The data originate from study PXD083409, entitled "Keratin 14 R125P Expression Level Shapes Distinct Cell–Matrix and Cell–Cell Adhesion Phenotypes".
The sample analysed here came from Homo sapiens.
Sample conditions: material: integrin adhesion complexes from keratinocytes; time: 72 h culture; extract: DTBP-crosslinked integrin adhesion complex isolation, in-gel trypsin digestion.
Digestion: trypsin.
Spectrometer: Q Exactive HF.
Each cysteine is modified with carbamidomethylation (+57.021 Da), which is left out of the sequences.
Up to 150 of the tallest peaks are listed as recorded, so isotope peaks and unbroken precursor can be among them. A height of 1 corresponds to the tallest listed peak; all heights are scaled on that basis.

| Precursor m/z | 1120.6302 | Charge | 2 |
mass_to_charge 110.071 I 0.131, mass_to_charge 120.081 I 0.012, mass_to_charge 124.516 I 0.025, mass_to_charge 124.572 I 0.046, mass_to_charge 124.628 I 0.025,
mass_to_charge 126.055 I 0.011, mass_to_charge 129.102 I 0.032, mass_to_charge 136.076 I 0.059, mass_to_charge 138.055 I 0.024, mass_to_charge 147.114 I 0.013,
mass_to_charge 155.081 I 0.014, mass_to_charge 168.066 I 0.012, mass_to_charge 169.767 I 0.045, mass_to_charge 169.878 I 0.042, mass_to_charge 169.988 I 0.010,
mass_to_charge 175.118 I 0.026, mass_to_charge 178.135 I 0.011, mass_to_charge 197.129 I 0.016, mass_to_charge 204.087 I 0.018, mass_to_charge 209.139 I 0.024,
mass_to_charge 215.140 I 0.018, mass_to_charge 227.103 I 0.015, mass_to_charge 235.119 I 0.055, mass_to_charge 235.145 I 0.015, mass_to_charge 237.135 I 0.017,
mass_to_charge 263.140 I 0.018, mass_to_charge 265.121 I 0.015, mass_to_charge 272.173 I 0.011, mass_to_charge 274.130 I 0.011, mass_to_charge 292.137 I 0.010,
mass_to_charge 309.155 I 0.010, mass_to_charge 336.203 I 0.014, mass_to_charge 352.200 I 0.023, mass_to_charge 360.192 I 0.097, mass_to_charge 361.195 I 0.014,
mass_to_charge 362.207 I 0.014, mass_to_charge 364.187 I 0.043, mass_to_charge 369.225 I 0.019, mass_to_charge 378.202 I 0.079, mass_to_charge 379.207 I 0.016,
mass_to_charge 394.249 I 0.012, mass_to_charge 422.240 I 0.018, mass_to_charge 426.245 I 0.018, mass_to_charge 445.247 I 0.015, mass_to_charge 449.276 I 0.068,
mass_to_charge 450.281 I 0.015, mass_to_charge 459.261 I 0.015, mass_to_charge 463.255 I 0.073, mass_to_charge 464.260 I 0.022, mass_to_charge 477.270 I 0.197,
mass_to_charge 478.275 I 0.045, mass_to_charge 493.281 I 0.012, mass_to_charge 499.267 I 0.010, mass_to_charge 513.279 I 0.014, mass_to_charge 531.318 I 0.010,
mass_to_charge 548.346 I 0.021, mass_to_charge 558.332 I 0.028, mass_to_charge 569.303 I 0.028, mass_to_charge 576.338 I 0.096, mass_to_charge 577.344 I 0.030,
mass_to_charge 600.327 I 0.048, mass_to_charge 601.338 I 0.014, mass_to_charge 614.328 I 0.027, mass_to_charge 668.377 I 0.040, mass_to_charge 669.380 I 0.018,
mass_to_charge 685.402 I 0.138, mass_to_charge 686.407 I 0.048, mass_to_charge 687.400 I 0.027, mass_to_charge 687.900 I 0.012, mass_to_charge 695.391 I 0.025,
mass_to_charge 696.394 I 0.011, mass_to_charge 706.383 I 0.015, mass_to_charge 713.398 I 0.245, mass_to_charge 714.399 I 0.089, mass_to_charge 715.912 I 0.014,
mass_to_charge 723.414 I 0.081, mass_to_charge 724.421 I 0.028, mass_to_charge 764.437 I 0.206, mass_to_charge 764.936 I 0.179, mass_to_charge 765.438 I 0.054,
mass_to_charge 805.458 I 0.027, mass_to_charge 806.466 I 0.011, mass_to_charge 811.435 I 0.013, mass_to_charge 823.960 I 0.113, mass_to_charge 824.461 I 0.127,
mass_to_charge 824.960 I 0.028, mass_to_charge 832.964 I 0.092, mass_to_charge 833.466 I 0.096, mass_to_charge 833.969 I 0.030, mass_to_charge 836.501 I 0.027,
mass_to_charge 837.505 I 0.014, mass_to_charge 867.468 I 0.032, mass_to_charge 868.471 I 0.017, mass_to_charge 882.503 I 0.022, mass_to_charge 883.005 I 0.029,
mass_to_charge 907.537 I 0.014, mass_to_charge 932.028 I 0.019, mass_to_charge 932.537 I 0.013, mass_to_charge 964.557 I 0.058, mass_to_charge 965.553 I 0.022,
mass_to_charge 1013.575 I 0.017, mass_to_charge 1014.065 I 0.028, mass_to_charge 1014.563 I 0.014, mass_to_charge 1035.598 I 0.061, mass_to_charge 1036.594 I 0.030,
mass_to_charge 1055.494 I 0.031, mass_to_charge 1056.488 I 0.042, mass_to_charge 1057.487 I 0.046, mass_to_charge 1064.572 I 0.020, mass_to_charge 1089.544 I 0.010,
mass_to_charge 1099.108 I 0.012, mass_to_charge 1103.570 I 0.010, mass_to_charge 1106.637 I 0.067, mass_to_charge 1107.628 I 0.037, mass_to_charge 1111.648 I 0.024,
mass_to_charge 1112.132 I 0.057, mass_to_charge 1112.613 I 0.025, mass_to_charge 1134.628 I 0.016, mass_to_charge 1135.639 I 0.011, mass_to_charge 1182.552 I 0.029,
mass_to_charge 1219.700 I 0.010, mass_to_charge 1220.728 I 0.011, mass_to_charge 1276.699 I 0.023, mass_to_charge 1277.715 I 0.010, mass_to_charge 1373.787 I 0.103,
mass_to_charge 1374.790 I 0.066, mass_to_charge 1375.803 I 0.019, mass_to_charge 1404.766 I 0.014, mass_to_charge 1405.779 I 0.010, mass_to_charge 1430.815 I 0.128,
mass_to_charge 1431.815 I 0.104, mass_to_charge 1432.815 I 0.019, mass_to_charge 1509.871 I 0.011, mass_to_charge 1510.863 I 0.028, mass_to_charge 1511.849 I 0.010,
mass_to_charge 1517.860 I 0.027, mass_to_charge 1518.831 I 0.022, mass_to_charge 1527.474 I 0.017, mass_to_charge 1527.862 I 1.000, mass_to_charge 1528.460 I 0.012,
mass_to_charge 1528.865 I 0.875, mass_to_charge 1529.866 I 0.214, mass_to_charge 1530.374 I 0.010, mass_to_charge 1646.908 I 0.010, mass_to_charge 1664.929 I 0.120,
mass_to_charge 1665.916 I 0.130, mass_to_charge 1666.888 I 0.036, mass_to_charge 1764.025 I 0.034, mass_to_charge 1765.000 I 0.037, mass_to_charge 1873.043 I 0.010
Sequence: ITYVVHPGPGLAAGALPLSGPPR (99%)
Modifications: none
Molecular formula: C104H166N28O27
Theoretical neutral mass: 2239.2477 Da
Precursor mass error: -0.8 ppm
Intensity explained: 82%
Species: Homo sapiens
Residues the ladder does not order: I1-T2, P9-G10, P17-L18
Annotation: imm H at 110.071, imm Y at 136.076, int PG at 155.081, y1 at 175.118, b2-H2O at 197.129, int VH-CO at 209.139, b2 at 215.140, int HP at 235.119, int YV-CO at 235.145, int VH at 237.135, int YV at 263.140, y2 at 272.173, int PGPG at 309.155, int VVH at 336.203, y3-NH3 at 352.200, b3-H2O at 360.192, b3-H2O iso1 at 361.195, int YVV at 362.207, int TYV at 364.187, y3 at 369.225, b3 at 378.202, b3 iso1 at 379.207, int PGPGL at 422.240, y4 at 426.245, a4 at 449.276, a4 iso1 at 450.281, b4-H2O at 459.261, int TYVV at 463.255, int TYVV iso1 at 464.260, b4 at 477.270, b4 iso1 at 478.275, int YVVH at 499.267, y5 at 513.279, a5 at 548.346, b5-H2O at 558.332, b5 at 576.338, b5 iso1 at 577.344, a6 at 685.402, a6 iso1 at 686.407, y15^2 at 687.400, y15^2 iso1 at 687.900, b6-H2O at 695.391, b6-H2O iso1 at 696.394, y7-NH3 at 706.383, b6 at 713.398, b6 iso1 at 714.399, y16^2 at 715.912, y7 at 723.414, y7 iso1 at 724.421, y17^2 at 764.437, y17^2 iso1 at 764.936, y17^2 iso2 at 765.438, y18-H2O^2 at 823.960, y18-NH3^2 at 824.461, y18-NH3^2 iso1 at 824.960, y18^2 at 832.964, y18^2 iso1 at 833.466, y18^2 iso2 at 833.969, y8 at 836.501, y8 iso1 at 837.505, b8 at 867.468, b8 iso1 at 868.471, y19^2 at 882.503, y19^2 iso1 at 883.005, y9 at 907.537, y20^2 at 932.028, y20^2 iso1 at 932.537, y10 at 964.557, y10 iso1 at 965.553, y21^2 at 1013.575, y11 at 1035.598, y11 iso1 at 1036.594, y12 at 1106.637, p-NH3^2 at 1112.132, b11 at 1134.628, b11 iso1 at 1135.639, y13 at 1219.700, b13 at 1276.699, y15 at 1373.787, y15 iso1 at 1374.790, y15 iso2 at 1375.803, b15 at 1404.766, b15 iso1 at 1405.779, y16 at 1430.815, y16 iso1 at 1431.815, y16 iso2 at 1432.815, y17-H2O at 1509.871, b16 at 1517.860, y17 at 1527.862, y17 iso1 at 1528.865, y17 iso2 at 1529.866, y18-H2O at 1646.908, y18 at 1664.929